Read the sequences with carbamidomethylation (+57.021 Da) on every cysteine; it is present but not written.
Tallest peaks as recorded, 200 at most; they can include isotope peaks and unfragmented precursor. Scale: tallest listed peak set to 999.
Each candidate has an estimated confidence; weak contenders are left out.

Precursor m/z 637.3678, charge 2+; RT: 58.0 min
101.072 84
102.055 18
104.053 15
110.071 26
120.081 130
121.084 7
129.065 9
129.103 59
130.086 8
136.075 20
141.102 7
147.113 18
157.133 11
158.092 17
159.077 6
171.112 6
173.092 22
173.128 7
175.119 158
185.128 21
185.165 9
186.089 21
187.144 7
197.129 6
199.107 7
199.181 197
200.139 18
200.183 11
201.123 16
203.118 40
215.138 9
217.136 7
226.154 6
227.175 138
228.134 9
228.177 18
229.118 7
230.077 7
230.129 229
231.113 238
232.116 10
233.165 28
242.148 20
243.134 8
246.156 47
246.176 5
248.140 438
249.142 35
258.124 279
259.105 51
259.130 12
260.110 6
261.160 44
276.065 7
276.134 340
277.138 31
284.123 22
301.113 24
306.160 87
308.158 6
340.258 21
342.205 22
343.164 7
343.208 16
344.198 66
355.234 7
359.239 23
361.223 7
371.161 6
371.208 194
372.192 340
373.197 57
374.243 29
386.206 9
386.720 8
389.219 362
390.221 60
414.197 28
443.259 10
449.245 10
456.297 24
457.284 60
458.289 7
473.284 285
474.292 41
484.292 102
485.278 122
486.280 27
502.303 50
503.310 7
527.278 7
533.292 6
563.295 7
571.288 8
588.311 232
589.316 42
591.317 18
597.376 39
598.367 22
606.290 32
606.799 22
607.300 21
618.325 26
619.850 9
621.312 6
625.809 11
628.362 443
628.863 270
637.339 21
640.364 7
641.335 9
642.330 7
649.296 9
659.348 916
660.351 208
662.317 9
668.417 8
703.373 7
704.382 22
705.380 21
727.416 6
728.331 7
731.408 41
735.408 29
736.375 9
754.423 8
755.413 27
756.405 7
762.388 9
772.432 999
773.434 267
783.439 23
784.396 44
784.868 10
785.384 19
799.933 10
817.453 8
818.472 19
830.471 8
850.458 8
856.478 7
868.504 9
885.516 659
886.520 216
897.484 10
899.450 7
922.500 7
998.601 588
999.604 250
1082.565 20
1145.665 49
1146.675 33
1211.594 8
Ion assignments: 175.12 y1 +R; 246.16 y2 +A; 359.24 y3 +I; 473.28 y4 +N; 588.31 y5 +D; 659.35 y6 +A; 772.43 y7 +L; 386.72 y7(2+); 885.52 y8 +L; 443.26 y8(2+); 998.60 y9 +L; 1145.67 y10 +F; 276.13 b2 +QF; 389.22 b3 +L; 502.30 b4 +L; 158.09 y1-NH3; 571.29 y5-NH3; 641.34 y6-H2O; 754.42 y7-H2O; 258.12 b2-H2O; 259.11 b2-NH3; 371.21 b3-H2O; 372.19 b3-NH3; 484.29 b4-H2O; 485.28 b4-NH3; 597.38 b5-H2O; 598.37 b5-NH3; 668.42 b6-H2O; 783.44 b7-H2O; 897.48 b8-H2O; 101.07 a1; 248.14 a2; 361.22 a3; 628.36 prec-H2O(2+); 157.13 int LA-CO; 185.13 int LA; 199.18 int LL-CO; 200.14 int NI-CO; 227.18 int LL; 228.13 int NI; 230.08 int DN; 233.17 int FL-CO; 261.16 int FL; 301.11 int ADN; 340.26 int LLL; 343.16 int DNI; 374.24 int FLL; 414.20 int LADN; 120.08 Imm-F; 121.08 Imm-F iso1; 200.18 int LL-CO iso1; 228.18 int LL iso1; 249.14 a2 iso1; 259.13 b2-H2O iso1; 260.11 b2-NH3 iso1; 277.14 b2 iso1; 373.20 b3-NH3 iso1; 390.22 b3 iso1; 474.29 y4 iso1; 486.28 b4-NH3 iso1; 503.31 b4 iso1; 589.32 y5 iso1; 628.86 prec-H2O(2+) iso1; 642.33 y6-H2O iso1; 660.35 y6 iso1; 773.43 y7 iso1; 886.52 y8 iso1; 999.60 y9 iso1; 1146.68 y10 iso1
Best hit: QFLLLADNIAR (secure, 99%)
PTMs: none | Share of listed intensity explained: 84% | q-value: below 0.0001 | Species: Photorhabdus laumondii | Residues the ladder does not order: none
Likely co-fragmented peptide: RAELEANLANVLATAEAR [z=3] - 618.33 y6; 731.41 y7; 784.40 b7; 830.47 y8; 1082.57 b10

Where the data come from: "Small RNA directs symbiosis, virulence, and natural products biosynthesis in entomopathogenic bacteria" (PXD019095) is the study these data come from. Biological source: Photorhabdus laumondii. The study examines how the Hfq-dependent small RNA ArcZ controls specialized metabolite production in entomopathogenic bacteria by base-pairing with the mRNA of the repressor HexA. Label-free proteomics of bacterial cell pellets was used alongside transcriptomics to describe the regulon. The digest was prepared with trypsin. The peptides were measured on Q Exactive.